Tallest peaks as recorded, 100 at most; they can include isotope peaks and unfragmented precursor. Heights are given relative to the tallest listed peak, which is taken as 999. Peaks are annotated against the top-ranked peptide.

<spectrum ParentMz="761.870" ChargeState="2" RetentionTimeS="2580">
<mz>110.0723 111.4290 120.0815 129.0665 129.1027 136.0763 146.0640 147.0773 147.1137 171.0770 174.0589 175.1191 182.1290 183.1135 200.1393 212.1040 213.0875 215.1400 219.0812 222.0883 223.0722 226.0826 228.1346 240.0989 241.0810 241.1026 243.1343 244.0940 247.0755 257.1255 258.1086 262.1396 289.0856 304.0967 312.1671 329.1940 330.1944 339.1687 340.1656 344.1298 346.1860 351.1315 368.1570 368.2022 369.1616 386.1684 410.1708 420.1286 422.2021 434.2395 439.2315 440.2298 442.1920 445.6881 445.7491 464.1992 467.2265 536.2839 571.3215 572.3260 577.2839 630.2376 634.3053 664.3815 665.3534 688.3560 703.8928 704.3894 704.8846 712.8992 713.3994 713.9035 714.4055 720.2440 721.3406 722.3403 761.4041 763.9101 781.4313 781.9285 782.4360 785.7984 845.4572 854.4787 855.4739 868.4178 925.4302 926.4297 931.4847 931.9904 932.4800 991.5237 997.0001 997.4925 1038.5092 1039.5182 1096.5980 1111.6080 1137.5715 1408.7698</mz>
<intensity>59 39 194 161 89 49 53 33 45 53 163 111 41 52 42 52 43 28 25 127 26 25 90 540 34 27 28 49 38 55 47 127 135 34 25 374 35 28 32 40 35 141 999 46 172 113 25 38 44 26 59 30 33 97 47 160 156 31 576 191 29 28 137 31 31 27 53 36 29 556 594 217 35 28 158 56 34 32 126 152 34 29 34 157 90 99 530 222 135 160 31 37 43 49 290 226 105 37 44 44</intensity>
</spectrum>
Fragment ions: 147.1137 is y1, 262.1396 is y2, 464.1992 is y4, 577.2839 is y5, 634.3053 is y6, 721.3406 is y7, 868.4178 is y8, 925.4302 is y9, 1038.5092 is y10, 1137.5715 is y11, 258.1086 is b2, 386.1684 is b3, 129.1027 is y1-H2O, 688.3560 is y13-H2O++, 240.0989 is b2-H2O, 241.0810 is b2-NH3, 368.1570 is b3-H2O, 467.2265 is b4-H2O, 120.0815 is immonium F, 241.1026 is b2-H2O isotope, 369.1616 is b3-H2O isotope, 722.3403 is y7 isotope, 926.4297 is y9 isotope, 1039.5182 is y10 isotope
Leading candidate: EQQVIGFSGLSDDK - 90%
Chemical formula: C65H103N17O25
Calculated monoisotopic mass: 1521.7311 Da
Matched intensity: 41%
Organism: Homo sapiens

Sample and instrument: Sample source (organism): Homo sapiens. MS/MS fragmentation: HCD.